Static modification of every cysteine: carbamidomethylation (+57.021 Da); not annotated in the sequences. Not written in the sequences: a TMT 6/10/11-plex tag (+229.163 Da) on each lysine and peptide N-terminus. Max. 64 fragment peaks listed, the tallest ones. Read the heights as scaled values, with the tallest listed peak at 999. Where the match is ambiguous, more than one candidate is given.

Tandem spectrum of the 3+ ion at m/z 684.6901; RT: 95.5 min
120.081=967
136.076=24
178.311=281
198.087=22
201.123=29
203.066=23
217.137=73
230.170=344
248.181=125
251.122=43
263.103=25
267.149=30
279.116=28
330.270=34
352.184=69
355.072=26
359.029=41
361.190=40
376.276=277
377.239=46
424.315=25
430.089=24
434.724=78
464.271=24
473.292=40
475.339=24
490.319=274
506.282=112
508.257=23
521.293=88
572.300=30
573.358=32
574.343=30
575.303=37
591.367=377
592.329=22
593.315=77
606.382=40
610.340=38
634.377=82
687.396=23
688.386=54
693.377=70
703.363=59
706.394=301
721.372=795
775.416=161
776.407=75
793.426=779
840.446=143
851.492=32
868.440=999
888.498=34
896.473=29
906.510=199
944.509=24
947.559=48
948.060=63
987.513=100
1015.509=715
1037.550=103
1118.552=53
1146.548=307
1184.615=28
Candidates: {"FESQFFMISDTNK": 0.99}
Matched intensity: 83%
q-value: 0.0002
Annotated peaks: 120.08 Imm-F, 201.12 IS internal, 203.07 SD internal, 230.17 tag ion, 251.12 FM-28 internal, 279.12 FM internal, 376.28 y1, 377.24 b1, 473.29 y2-17, 490.32 y2, 506.28 b2, 573.36 y3-18, 574.34 y3-17, 575.30 b3-18, 591.37 y3, 593.32 b3, 688.39 y4-18, 693.38 a4, 703.36 b4-18, 706.39 y4, 721.37 b4, 775.42 y5-18, 793.43 y5, 840.45 a5, 868.44 b5, 888.50 y6-18, 906.51 y6, 987.51 a6, 1015.51 b6, 1037.55 y7, 1118.55 a7, 1146.55 b7, 1184.62 y8

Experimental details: The sample was taken from Arabidopsis thaliana. Experimental condition: strain: Col-4; material: seedlings; genotype: wild type; medium: half-strength Murashige and Skoog, 1% sucrose, agar; fraction: 5. Enzymatic digestion was performed using trypsin. These are HCD spectra acquired on Orbitrap Fusion Lumos.